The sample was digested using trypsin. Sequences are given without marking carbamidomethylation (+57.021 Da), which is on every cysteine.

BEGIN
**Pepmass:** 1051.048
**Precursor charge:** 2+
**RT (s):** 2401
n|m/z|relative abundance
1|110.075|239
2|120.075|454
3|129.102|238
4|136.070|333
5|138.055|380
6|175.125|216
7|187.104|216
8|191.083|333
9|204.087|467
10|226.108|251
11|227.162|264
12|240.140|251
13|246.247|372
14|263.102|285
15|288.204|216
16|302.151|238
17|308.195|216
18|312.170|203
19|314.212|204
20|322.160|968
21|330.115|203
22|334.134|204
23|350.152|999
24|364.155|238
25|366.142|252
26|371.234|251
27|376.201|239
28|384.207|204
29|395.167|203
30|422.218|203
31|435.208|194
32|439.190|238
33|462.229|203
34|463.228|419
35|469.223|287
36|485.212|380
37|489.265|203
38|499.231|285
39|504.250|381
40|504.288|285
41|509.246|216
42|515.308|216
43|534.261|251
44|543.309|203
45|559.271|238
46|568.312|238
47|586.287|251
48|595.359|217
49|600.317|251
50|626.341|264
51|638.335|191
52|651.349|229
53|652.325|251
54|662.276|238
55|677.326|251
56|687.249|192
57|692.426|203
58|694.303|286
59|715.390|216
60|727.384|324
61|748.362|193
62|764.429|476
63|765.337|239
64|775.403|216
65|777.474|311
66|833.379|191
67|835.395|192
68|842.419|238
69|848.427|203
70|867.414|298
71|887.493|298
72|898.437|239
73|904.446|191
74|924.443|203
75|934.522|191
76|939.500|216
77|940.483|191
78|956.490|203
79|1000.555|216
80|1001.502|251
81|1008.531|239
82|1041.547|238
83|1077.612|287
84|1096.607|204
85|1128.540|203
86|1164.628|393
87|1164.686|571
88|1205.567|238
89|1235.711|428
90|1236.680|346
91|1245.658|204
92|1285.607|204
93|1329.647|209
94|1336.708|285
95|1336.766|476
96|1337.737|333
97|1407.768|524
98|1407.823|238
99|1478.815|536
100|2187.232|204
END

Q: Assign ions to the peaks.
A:
- 129.102: y1-H2O
- 322.160: a2
- 350.152: b2
- 371.234: y3-H2O
- 463.228: b3
- 694.303: b5
- 764.429: y6
- 765.337: b6
- 1077.612: y9
- 1164.628: y10
- 1235.711: y11
- 1407.768: y13
- 1478.815: y14

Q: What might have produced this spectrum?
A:
#1 YWLCAATASSIIIFDLEK [high]